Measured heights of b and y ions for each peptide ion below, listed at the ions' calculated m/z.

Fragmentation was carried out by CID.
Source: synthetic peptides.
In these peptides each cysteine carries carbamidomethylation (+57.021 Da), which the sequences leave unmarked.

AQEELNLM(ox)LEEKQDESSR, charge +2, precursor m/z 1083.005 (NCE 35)
329.15 / 1 "b3"; 349.18 / 12 "y3"; 458.19 / 6 "b4"; 478.23 / 61 "y4"; 554.25 / 6 "y9^2"; 571.27 / 10 "b5"; 593.25 / 32 "y5"; 684.31 / 4 "y11^2"; 685.32 / 10 "b6"; 721.31 / 46 "y6"
797.87 / 8 "y13^2"; 798.40 / 24 "b7"; 844.40 / 1 "b14^2"; 849.41 / 100 "y7"; 854.41 / 37 "y14^2"; 918.94 / 13 "y15^2"; 945.43 / 9 "b8"; 952.43 / 16 "b16^2"; 978.45 / 82 "y8"; 1047.49 / 16 "y17^2"
1058.52 / 9 "b9"; 1107.49 / 55 "y9"; 1187.56 / 11 "b10"; 1220.58 / 60 "y10"; 1316.60 / 18 "b11"; 1367.61 / 40 "y11"; 1444.70 / 6 "b12"; 1480.69 / 19 "y12"; 1572.76 / 6 "b13"; 1594.74 / 20 "y13"
1687.78 / 19 "b14"; 1707.82 / 3 "y14"; 1816.83 / 6 "b15"; 1836.86 / 3 "y15"; 1903.86 / 2 "b16"; 1965.91 / 1 "y16"

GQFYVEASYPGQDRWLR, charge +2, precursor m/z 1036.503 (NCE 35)
288.20 / 1 "y2"; 333.16 / 5 "b3"; 474.28 / 41 "y3"; 496.22 / 4 "b4"; 514.28 / 5 "y8^2"; 595.29 / 8 "b5"; 595.81 / 8 "y9^2"; 630.38 / 84 "y4"; 639.32 / 7 "y10^2"; 674.84 / 100 "y11^2"
724.33 / 3 "b6"; 739.36 / 6 "y12^2"; 745.41 / 3 "y5"; 788.90 / 8 "y13^2"; 795.37 / 5 "b7"; 799.87 / 1 "b14^2"; 870.43 / 15 "y14^2"; 873.47 / 3 "y6"; 882.40 / 7 "b8"; 930.49 / 1 "y7"
949.45 / 2 "b16^2"; 1027.54 / 72 "y8"; 1045.46 / 5 "b9"; 1142.52 / 1 "b10"; 1190.61 / 5 "y9"; 1199.54 / 1 "b11"; 1277.64 / 5 "y10"; 1327.60 / 1 "b12"; 1348.68 / 6 "y11"; 1442.62 / 11 "b13"
1477.72 / 3 "y12"; 1576.79 / 2 "y13"; 1598.72 / 7 "b14"; 1739.85 / 1 "y14"; 1784.80 / 2 "b15"; 1897.89 / 14 "b16"

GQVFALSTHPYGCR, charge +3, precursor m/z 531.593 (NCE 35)
175.12 / 1 "y1"; 186.09 / 71 "b2"; 196.59 / 1 "y3^2"; 278.12 / 1 "y4^2"; 285.16 / 67 "b3"; 326.65 / 18 "y5^2"; 335.15 / 1 "y2"; 392.17 / 2 "y3"; 432.22 / 20 "b4"; 503.26 / 18 "b5"
555.23 / 2 "y4"; 581.28 / 100 "y10^2"; 601.30 / 1 "b11^2"; 616.35 / 28 "b6"; 629.81 / 1 "b12^2"; 652.29 / 16 "y5"; 709.83 / 2 "b13^2"; 768.37 / 1 "y13^2"; 789.35 / 1 "y6"; 804.43 / 4 "b8"
890.39 / 1 "y7"; 941.48 / 4 "b9"; 977.43 / 1 "y8"; 1090.51 / 1 "y9"